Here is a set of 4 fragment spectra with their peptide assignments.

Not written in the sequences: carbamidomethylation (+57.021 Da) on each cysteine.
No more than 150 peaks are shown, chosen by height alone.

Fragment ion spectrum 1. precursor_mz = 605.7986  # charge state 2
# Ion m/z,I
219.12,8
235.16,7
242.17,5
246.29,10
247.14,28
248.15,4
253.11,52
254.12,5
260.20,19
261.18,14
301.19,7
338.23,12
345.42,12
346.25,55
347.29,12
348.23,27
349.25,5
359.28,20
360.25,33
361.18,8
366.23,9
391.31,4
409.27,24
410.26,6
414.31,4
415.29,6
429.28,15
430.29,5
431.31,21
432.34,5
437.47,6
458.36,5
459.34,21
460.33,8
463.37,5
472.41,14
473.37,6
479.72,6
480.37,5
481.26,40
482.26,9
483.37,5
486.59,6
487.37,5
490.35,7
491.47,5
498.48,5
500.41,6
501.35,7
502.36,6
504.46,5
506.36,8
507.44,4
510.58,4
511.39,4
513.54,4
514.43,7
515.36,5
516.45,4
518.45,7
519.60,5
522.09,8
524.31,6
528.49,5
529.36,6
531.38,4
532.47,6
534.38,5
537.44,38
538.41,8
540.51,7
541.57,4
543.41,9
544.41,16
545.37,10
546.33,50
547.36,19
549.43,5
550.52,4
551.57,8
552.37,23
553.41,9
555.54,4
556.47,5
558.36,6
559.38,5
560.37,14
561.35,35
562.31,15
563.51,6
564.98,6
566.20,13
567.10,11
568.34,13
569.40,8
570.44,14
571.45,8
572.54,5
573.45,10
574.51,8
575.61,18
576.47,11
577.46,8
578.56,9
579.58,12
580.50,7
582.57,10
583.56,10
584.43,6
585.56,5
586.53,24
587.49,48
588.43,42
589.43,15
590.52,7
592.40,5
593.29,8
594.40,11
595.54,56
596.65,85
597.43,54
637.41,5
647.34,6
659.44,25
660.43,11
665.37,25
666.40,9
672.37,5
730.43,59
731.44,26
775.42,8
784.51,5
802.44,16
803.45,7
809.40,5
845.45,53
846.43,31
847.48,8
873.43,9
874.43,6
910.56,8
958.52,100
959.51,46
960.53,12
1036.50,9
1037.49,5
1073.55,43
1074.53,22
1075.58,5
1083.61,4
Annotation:
409.27,y3 +AYR
546.33,y4 +H
659.44,y5 +L
730.43,y6 +A
845.45,y7 +D
958.52,y8 +L
1073.55,y9 +D
537.44,y9(2+)
253.11,b2 +HD
366.23,b3 +L
481.26,b4 +D
552.37,b5 +A
665.37,b6 +L
802.44,b7 +H
873.43,b8 +A
1036.50,b9 +Y
235.16,b2-18
348.23,b3-18
647.34,b6-18
338.23,y2 or a3
596.65,prec-18(2+)
410.26,y3 M+1
482.26,b4 M+1
547.36,y4 M+1
553.41,b5 M+1
660.43,y5 M+1
666.40,b6 M+1
731.44,y6 M+1
803.45,b7 M+1
846.43,y7 M+1
874.43,b8 M+1
959.51,y8 M+1
1037.49,b9 M+1
1074.53,y9 M+1
Best candidate: HDLDALHAYR (0.99)
Matched intensity: 43%
Residues whose order the peaks leave open: none

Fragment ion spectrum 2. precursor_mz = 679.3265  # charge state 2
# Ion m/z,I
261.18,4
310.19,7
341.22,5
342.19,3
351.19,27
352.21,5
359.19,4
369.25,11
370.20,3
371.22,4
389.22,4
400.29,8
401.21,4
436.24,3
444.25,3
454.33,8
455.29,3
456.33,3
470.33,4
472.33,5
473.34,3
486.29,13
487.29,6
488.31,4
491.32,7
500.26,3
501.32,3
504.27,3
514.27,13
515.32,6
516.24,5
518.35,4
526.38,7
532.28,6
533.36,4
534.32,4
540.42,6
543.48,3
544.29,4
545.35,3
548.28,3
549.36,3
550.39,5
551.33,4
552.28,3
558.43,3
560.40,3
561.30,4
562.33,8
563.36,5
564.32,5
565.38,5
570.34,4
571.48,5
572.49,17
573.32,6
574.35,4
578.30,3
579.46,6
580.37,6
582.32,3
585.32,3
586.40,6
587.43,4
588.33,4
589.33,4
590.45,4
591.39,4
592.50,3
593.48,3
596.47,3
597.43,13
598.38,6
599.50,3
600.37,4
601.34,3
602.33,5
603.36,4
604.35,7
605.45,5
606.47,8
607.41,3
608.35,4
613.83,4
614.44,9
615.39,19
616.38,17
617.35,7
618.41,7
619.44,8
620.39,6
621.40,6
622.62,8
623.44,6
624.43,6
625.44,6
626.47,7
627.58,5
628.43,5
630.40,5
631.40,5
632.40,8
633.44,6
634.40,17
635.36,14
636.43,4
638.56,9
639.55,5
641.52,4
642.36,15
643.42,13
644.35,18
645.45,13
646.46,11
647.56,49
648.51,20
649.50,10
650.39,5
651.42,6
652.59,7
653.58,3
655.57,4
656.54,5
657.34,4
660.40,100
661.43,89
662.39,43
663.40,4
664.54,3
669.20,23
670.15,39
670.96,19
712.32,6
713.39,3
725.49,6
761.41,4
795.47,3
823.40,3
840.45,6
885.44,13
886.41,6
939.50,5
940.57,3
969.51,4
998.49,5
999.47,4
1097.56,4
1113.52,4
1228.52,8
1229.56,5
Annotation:
261.18,y2 +NK
389.22,y3 +Q
526.38,y4 +H
597.43,y5 +A
712.32,y6 +D
840.45,y7 +Q
939.50,y8 +V
572.49,y10(2+) +GM(ox)
518.35,b5
761.41,b7 +QD
969.51,b9 +AH
1097.56,b10 +Q
606.47,b11(2+) +N
500.26,b5-18
670.15,prec-18(2+)
598.38,y5 M+1
713.39,y6 M+1
940.57,y8 M+1
Best candidate: LTGM(ox)VQDAHQNK (0.90)
Matched intensity: 11%
Residues whose order the peaks leave open: L1-T2, G3-M4

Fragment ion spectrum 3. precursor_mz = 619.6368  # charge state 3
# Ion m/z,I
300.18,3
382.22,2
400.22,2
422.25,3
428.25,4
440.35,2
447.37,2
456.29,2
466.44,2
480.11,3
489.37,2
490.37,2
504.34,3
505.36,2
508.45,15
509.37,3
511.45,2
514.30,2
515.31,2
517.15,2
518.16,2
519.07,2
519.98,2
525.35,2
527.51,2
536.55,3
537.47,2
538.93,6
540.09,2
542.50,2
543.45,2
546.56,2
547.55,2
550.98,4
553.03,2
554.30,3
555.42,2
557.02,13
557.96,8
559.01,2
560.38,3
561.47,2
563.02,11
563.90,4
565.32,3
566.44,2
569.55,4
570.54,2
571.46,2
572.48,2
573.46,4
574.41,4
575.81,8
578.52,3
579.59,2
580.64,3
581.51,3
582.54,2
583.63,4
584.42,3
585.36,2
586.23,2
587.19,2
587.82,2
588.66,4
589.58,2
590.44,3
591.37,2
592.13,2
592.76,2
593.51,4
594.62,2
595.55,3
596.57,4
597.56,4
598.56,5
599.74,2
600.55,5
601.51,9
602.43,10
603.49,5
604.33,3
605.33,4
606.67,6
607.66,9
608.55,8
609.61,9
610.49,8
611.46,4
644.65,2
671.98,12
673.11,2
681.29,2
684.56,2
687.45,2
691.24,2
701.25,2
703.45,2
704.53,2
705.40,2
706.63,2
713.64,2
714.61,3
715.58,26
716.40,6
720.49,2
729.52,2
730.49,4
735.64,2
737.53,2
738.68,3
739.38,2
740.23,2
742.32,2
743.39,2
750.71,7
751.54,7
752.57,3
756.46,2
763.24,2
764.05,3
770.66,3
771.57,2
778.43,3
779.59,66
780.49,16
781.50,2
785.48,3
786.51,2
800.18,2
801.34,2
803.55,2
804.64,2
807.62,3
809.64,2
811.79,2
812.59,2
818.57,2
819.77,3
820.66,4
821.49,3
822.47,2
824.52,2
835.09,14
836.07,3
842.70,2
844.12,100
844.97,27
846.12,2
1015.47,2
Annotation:
1015.47,y9
508.45,y9(2+)
671.98,y12(2+) +LDV
779.59,y15(2+) +GAS
844.12,y16(2+) +E
563.02,y16(3+)
300.18,b3 +GIE
515.31,b6 +GAS
835.09,y16-18(2+)
715.58,y13(2+) or b14(2+)
Best candidate: GIEGASLDVPDEFVHSGK (0.90)
Matched intensity: 35%
Residues whose order the peaks leave open: G1-I2, G4-S6, L7-V9, P10-K18

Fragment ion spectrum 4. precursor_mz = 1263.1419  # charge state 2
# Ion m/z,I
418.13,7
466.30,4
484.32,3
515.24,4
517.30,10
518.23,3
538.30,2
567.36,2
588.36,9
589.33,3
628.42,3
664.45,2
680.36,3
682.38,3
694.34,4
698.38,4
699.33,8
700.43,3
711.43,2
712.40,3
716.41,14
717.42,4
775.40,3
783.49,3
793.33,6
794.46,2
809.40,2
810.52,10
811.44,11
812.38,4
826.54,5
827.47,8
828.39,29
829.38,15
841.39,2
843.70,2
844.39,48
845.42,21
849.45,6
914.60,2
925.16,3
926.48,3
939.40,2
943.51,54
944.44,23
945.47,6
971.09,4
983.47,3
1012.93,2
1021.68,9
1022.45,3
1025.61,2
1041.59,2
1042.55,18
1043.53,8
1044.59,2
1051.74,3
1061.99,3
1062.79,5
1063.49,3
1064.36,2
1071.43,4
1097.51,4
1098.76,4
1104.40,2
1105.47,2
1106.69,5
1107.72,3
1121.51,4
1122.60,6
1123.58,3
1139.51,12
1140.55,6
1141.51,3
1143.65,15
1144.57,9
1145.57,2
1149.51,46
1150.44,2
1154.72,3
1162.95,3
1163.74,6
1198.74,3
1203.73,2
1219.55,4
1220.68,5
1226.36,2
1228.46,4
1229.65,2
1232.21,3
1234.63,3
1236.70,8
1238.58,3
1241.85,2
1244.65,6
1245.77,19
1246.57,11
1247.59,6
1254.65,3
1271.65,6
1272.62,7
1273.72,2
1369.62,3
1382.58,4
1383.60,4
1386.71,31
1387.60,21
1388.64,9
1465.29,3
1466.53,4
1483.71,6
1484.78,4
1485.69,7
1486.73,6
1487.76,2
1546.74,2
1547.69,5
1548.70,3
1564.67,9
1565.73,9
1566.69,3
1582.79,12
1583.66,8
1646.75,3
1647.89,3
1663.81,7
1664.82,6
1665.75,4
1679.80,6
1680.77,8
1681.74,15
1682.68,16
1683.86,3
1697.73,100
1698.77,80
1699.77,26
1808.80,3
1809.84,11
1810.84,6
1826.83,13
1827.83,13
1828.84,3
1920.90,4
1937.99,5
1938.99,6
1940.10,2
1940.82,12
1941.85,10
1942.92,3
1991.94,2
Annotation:
418.13,y3 +QDR
517.30,y4 +V
588.36,y5 +A
716.41,y6 +Q
844.39,y7 +Q
943.51,y8 +V
1042.55,y9 +V
1143.65,y10 +T
1271.65,y11 +Q
1386.71,y12 +D
1485.69,y13 +V
1697.73,y15 +PD
1826.83,y16 +E
1940.82,y17 +N
1021.68,y18(2+) +T
484.32,b5
828.39,b8 +TNE
1139.51,b11 +PDV
1382.58,b13 +DQ
1483.71,b14 +T
1582.79,b15 +V
1681.74,b16 +V
1937.99,b18 +QQ
698.38,y6-18
1369.62,y12-17
1679.80,y15-18
1680.77,y15-17
1808.80,y16-18
466.30,b5-18
567.36,b6-18
682.38,b7-17
810.52,b8-18
811.44,b8-17
1121.51,b11-18
1122.60,b11-17
1564.67,b15-18
1565.73,b15-17
1663.81,b16-18
1920.90,b18-17
1991.94,b19-17
1809.84,b17 or y16-17
518.23,y4 M+1
589.33,y5 M+1
717.42,y6 M+1
812.38,b8-17 M+1
829.38,b8 M+1
845.42,y7 M+1
944.44,y8 M+1
1043.53,y9 M+1
1123.58,b11-17 M+1
1140.55,b11 M+1
1144.57,y10 M+1
1383.60,b13 M+1
1387.60,y12 M+1
1484.78,b14 M+1
1486.73,y13 M+1
1566.69,b15-17 M+1
1583.66,b15 M+1
1682.68,b16 M+1
1698.77,y15 M+1
1827.83,y16 M+1
1938.99,b18 M+1
1941.85,y17 M+1
Best candidate: SILAVTNEPDVDQTVVQQAVQDR (0.99)
Matched intensity: 67%
Residues whose order the peaks leave open: S1-V5, P9-D10, Q21-R23

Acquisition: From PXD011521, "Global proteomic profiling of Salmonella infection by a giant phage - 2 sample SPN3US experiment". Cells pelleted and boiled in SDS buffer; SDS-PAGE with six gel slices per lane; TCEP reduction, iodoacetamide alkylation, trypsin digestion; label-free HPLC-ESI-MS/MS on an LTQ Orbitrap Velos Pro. Digested with trypsin. The experiment used LTQ Orbitrap Velos as its mass spectrometer. Fragment m/z values are accurate only to about 0.5.